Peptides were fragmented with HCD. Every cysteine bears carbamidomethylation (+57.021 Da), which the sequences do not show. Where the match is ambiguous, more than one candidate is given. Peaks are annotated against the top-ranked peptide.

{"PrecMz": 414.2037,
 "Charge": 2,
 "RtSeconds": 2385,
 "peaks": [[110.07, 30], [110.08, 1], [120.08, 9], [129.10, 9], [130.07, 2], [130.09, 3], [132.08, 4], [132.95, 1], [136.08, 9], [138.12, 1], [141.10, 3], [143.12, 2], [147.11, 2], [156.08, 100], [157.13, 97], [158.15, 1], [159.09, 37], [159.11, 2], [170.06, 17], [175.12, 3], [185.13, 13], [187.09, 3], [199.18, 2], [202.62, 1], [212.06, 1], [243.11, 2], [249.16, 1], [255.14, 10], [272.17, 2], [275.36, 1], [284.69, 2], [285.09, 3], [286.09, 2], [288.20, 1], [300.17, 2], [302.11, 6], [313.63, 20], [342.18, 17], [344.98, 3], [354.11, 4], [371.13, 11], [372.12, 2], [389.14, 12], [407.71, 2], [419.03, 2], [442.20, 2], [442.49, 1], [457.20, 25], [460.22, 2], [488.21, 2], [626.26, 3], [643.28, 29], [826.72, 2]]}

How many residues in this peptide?
Number of residues: 7.

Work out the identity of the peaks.
y1 +H = 156.08, y2 +V = 255.14, y3 +S = 342.18, y4 +D = 457.20, y5 +W = 643.28, b2 +AL = 185.13, a2 = 157.13, int(LW-CO) = 272.17, int(LW) = 300.17, int(WD) = 302.11, int(WDS-H2O) = 371.13, int(WDS) = 389.14, int(WDSV) = 488.21, immonium H = 110.07, immonium W = 159.09

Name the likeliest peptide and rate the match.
{"ALWDSVH": "very strong, 98%"}